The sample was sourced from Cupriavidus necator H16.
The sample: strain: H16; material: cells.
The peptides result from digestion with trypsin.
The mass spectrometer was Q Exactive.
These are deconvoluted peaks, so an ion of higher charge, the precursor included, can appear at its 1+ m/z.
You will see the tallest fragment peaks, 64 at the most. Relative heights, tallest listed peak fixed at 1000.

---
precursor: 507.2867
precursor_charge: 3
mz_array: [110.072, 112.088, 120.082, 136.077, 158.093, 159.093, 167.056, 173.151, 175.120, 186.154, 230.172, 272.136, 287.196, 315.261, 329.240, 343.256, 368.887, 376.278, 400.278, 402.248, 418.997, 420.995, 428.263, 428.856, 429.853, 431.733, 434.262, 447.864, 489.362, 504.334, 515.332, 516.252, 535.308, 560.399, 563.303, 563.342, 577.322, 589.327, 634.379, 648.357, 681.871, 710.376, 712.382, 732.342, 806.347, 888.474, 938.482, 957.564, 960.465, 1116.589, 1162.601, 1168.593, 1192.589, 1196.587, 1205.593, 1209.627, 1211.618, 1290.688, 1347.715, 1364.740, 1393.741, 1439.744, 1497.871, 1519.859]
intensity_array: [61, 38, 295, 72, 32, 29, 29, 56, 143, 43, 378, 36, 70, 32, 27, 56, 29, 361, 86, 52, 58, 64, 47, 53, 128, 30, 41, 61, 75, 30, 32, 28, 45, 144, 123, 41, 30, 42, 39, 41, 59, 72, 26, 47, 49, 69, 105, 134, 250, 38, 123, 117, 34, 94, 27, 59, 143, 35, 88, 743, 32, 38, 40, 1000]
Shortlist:
* (tmt)-GFEFIDAIK(tmt) + a sodium ion in place of a proton (+21.982 Da) (site open): 0.90
Protein match: Elongation factor G (fusA, Q0K611); Residues: 530-538; Organism: Cupriavidus necator
Assigned peaks: 120.082: imm F, 230.172: intact tag, 287.196: b1, 376.278: y1, 434.262: b2, 489.362: y2, 535.308: a3, 560.399: y3, 563.303: b3, 710.376: b4, 957.564: y6, 960.465: b6, 1519.859: parent